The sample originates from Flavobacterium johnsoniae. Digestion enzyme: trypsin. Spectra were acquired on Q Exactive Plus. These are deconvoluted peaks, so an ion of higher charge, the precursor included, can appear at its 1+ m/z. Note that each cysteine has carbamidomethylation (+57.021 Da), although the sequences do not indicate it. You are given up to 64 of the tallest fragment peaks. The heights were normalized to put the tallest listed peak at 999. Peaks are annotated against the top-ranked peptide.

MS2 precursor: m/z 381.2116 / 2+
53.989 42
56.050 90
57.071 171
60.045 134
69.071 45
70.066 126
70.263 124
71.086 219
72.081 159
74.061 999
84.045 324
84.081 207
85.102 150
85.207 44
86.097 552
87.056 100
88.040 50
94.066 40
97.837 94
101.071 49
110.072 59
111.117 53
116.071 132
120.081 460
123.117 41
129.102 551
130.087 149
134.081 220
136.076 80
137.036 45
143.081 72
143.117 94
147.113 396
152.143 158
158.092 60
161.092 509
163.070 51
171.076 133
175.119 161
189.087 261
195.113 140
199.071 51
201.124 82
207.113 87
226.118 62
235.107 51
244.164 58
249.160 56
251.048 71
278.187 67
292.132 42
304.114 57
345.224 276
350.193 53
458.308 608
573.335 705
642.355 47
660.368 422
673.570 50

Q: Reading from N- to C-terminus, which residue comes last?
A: Arginine (R)

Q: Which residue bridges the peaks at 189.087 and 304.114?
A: The gap equals 115.027 and corresponds to aspartate (D), which has a residue mass of 115.027.

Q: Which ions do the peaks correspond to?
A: 175.119 [y1], 345.224 [y3], 458.308 [y4], 573.335 [y5], 660.368 [y6], 189.087 [b2], 304.114 [b3], 158.092 [y1-NH3], 642.355 [y6-H2O], 171.076 [b2-H2O], 74.061 [a1], 161.092 [a2], 60.045 [Imm-S], 86.097 [Imm-L/I], 88.040 [Imm-D]

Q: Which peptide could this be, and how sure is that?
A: TSDLGLR, secure

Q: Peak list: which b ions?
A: b2 and b3.

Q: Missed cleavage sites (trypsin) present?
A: None present.

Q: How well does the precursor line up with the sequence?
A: Calc. m/z 381.2112, error +1.0 ppm.

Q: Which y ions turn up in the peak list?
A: y1, y3, y4, y5 and y6.